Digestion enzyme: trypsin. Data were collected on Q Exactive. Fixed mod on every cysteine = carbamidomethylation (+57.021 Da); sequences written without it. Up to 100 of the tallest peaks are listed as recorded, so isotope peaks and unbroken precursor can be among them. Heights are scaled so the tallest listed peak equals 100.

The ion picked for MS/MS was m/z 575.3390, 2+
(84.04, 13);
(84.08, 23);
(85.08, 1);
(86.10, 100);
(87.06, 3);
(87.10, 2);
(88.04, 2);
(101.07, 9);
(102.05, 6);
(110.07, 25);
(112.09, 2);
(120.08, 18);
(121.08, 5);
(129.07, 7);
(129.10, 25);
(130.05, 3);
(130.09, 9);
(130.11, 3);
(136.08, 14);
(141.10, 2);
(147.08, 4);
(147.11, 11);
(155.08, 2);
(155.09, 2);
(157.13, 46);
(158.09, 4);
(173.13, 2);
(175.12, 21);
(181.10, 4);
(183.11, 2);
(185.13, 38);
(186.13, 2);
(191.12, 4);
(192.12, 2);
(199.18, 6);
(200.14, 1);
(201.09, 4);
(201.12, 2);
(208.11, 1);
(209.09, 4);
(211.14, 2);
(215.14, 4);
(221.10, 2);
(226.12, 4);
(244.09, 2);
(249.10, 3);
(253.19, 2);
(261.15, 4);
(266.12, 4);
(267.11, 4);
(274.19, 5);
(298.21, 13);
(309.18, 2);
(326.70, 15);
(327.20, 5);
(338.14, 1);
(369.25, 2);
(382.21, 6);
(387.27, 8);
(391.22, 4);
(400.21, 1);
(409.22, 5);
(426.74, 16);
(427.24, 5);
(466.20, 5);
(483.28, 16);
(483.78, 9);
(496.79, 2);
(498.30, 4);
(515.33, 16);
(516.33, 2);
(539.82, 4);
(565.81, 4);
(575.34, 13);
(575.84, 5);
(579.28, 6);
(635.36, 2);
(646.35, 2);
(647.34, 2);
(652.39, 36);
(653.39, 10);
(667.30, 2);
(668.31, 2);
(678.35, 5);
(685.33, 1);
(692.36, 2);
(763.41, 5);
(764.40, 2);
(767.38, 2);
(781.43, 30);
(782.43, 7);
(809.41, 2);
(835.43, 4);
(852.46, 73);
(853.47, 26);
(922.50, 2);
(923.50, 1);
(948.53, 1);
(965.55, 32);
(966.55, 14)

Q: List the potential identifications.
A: ALIAEHQLVR 99%

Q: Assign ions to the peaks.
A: imm(E-H2O) at 84.04, imm(L/I) at 86.10, imm(L/I) isotope at 87.10, imm(Q) at 101.07, imm(E) at 102.05, imm(H) at 110.07, imm(R-NH3) at 112.09, a2+ at 157.13, y1-NH3+ at 158.09, y1+ at 175.12, b2+ at 185.13, b2+ isotope at 186.13, internal-AE at 201.09, internal-EH-H2O at 249.10, internal-HQ at 266.12, internal-EH at 267.11, y2+ at 274.19, b3+ at 298.21, y5++ at 326.70, y5++ isotope at 327.20, internal-AEH at 338.14, b4+ at 369.25, y3+ at 387.27, y6++ at 391.22, y7++ at 426.74, y7++ isotope at 427.24, internal-AEHQ at 466.20, y8++ at 483.28, y8++ isotope at 483.78, y4+ at 515.33, y4+ isotope at 516.33, y9++ at 539.82, precursor++ at 575.34, precursor++ isotope at 575.84, b6+ at 635.36, y5+ at 652.39, y5+ isotope at 653.39, b7+ at 763.41, y6+ at 781.43, y6+ isotope at 782.43, y7-NH3+ at 835.43, y7+ at 852.46, y7+ isotope at 853.47, y8-NH3+ at 948.53, y8+ at 965.55, y8+ isotope at 966.55

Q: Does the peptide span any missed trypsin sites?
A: None.

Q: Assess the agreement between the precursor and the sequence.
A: Since the calculated m/z is 575.3406, the error works out to -2.7 ppm.

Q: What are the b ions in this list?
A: b2, b3, b4, b6 and b7.

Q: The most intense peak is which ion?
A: For m/z 86.10, the assignment is imm(L/I): the immonium ion of leucine or isoleucine.